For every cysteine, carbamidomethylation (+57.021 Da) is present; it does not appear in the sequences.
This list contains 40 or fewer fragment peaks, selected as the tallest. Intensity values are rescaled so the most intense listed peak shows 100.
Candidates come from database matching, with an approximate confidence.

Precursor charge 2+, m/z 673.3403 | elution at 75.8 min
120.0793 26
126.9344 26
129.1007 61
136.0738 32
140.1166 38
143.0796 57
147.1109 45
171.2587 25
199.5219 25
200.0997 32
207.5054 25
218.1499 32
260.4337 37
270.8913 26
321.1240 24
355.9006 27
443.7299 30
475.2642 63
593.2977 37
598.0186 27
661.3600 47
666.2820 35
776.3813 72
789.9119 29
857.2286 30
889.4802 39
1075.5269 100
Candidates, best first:
1) AAQGEIDSVAWAK, probability 0.99
Mods: none
Calculated monoisotopic mass: 1344.6674 Da
Explained intensity: 56%
Bond coverage: 8 of 12
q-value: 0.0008
Precursor neutral mass: 1344.666 Da
Fragment annotation: 129.1007 [y1-H2O], 143.0796 [b2], 147.1109 [y1], 200.0997 [internal AQ], 218.1499 [y2], 475.2642 [y4], 593.2977 [y11-H2O^2], 661.3600 [y6], 776.3813 [y7], 889.4802 [y8], 1075.5269 [y10]

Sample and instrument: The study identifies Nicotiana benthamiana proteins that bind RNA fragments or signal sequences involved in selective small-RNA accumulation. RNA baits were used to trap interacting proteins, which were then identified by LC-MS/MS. Conditions of this sample: organism: Nicotiana benthamiana. Digestion of the proteins employed trypsin. Precursors were fragmented using HCD; instrument: Orbitrap Exploris 480.